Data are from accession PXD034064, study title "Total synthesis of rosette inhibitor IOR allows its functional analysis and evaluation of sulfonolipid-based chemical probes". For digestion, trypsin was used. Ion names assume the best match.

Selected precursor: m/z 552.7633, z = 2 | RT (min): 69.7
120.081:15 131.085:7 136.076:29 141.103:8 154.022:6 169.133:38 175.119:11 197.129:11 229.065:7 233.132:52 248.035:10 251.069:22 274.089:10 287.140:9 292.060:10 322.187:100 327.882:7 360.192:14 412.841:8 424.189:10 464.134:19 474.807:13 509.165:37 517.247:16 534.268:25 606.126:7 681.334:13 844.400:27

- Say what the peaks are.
  y1 +R (175.12), y2 +F (322.19), y4 +PD (534.27), y5 +F (681.33), y6 +Y (844.40), b3 +M[Oxidation]LY (424.19), b2-CH4SO (197.13), b3-CH4SO (360.19), a2 (233.13), F immonium (120.08), Y immonium (136.08)

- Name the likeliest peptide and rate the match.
  M[Oxidation]LYFPDFR
ID confidence: 0.99

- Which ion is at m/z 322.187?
  m/z: 322.187 | Ion: y2 | Description: the last 2 residues (FR), charge 1+

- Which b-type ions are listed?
  b3.

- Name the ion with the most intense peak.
  The ion y2 gives the peak at m/z 322.187; it corresponds to the last 2 residues (FR), charge 1+.

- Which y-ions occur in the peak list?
  y1, y2, y4, y5 and y6.